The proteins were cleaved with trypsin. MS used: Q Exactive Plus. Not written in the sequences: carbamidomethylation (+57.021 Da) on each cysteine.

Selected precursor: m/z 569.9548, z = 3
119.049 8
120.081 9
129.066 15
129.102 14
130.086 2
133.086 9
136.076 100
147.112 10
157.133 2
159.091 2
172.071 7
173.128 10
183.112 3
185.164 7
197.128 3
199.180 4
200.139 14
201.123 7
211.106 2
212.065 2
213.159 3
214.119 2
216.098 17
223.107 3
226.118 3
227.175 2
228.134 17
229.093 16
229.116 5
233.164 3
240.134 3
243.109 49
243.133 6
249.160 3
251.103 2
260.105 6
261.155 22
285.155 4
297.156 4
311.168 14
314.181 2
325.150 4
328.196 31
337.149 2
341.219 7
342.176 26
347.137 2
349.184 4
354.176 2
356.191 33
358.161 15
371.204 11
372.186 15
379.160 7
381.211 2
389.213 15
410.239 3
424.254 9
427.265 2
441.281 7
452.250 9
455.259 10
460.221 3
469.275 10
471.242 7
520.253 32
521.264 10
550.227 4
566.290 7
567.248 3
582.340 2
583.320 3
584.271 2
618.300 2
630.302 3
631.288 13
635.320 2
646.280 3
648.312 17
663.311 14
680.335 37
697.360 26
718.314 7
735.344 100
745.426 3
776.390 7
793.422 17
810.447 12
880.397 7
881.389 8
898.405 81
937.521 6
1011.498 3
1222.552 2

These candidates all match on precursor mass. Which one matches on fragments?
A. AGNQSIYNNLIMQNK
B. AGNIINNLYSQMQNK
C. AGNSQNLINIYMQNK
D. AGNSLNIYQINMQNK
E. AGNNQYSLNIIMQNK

B fits best. Matches (b and y ions) = 6 for A, 15 for B, 6 for C, 6 for D and 6 for E.

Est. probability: 99%
Peaks accounted for: y6 at 735.34, imm(Y) at 136.08, y7 at 898.41, b3 at 243.11, b7-NH3 at 680.34, b4 at 356.19, y4 at 520.25, a4 at 328.20, b7 at 697.36, int. INN at 342.18, y2 at 261.16, int. NI at 228.13, b8-NH3 at 793.42, y5 at 648.31, int. SQ at 216.10, int. NN at 229.09, y3-NH3 at 372.19, b2 at 129.07, y3 at 389.21, int. NI-CO at 200.14, y1-H2O at 129.10, y5-NH3 at 631.29, b8 at 810.45, y3-H2O at 371.20, int. NIIN at 455.26, b5 at 469.28, y1 at 147.11, b5-NH3 at 452.25, y6-NH3 at 718.31, y7-H2O at 880.40, int. GN at 172.07, int. NII at 341.22, b6-NH3 at 566.29, int. YSQ at 379.16, a5 at 441.28, int. QM at 260.11, int. GNI at 285.16, int. II-CO at 199.18, b6 at 583.32, y8 at 1011.50, int. YS-CO at 223.11, y10-NH3 at 1222.55, int. II at 227.18, int. SQM at 347.14, int. YS at 251.10, y1-NH3 at 130.09